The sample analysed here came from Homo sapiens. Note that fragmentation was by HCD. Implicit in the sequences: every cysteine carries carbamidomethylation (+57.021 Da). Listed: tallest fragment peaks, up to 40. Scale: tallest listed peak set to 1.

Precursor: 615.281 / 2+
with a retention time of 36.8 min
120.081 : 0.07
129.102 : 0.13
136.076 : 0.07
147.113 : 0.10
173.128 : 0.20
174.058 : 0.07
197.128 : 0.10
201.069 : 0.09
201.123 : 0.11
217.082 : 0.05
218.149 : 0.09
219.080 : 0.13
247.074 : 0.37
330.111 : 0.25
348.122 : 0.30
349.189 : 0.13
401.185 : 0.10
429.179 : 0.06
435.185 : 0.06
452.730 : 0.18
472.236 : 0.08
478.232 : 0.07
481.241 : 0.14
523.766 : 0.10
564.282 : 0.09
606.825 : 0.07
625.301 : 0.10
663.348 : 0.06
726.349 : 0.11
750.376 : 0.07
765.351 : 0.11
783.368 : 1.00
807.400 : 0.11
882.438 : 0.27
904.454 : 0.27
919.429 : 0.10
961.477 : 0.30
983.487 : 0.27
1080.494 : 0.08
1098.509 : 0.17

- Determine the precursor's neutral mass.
  Result 1228.547 Da; calc: (m/z − 1.00728) × 2.

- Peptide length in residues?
  11 amino acid residues.

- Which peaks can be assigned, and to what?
  783.368 [y7]; 247.074 [b2]; 348.122 [b3]; 983.487 [y9]; 882.438 [y8]; 330.111 [b3-H2O]; 1098.509 [y10]; 219.080 [a2]; 129.102 [y1-H2O]; 349.189 [y3]; 726.349 [y6]; 201.123 [y2-NH3]; 765.351 [y7-H2O]; 147.113 [y1]; 625.301 [y5]; 218.149 [y2]; 1080.494 [y10-H2O]; 478.232 [y4]; 120.081 [imm. F]; 435.185 [internal GTFE]; 429.179 [b4-H2O]; 217.082 [internal DT]

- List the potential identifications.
  * MDTVGTFEMAK (0.99)

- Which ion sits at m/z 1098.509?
  mz=1098.509; ion=y10; description=the last 10 residues (DTVGTFEMAK), charge 1+

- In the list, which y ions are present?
  y1, y2, y3, y4, y5, y6, y7, y8, y9 and y10.

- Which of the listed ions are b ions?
  b2 and b3.